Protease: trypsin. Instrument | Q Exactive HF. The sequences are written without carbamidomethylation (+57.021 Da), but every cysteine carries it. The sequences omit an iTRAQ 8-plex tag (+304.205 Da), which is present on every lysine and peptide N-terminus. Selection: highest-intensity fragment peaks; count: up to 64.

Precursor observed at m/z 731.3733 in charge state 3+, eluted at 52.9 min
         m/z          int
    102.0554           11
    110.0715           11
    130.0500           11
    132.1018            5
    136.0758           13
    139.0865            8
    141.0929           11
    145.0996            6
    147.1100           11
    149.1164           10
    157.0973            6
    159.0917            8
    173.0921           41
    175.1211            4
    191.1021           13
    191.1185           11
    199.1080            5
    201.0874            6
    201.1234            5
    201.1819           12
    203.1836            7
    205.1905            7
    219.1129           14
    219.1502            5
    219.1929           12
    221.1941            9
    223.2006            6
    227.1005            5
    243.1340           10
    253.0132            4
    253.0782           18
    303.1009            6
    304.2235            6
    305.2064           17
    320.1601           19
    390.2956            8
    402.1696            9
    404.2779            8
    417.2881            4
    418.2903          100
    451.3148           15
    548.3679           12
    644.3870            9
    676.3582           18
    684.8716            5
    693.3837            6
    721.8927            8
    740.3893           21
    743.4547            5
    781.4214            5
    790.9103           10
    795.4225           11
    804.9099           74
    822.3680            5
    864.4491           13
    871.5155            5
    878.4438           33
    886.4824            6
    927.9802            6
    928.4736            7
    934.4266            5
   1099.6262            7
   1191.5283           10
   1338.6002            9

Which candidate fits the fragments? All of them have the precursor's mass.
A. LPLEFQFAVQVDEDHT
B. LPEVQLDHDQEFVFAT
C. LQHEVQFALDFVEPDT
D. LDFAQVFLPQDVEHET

Option B: LPEVQLDHDQEFVFAT. The matched b and y ions number 1 for A, 10 for B, 1 for C and 1 for D.

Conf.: 0.99
Interpreted peaks: {"y_1-H2O": 102.0554, "imm H": 110.0715, "y_2-H2O": 173.0921, "y_2": 191.1021, "internal FA-CO": 191.1185, "internal PE-CO": 199.1080, "internal FA": 219.1129, "internal PE": 227.1005, "y_3-H2O": 320.1601, "b_3": 644.3870, "b_9 2+": 676.3582, "b_10 2+": 740.3893, "b_4": 743.4547, "b_11 2+": 804.9099, "b_5": 871.5155, "b_12 2+": 878.4438, "b_13 2+": 927.9802, "b_13 2+ isotope": 928.4736, "b_7": 1099.6262}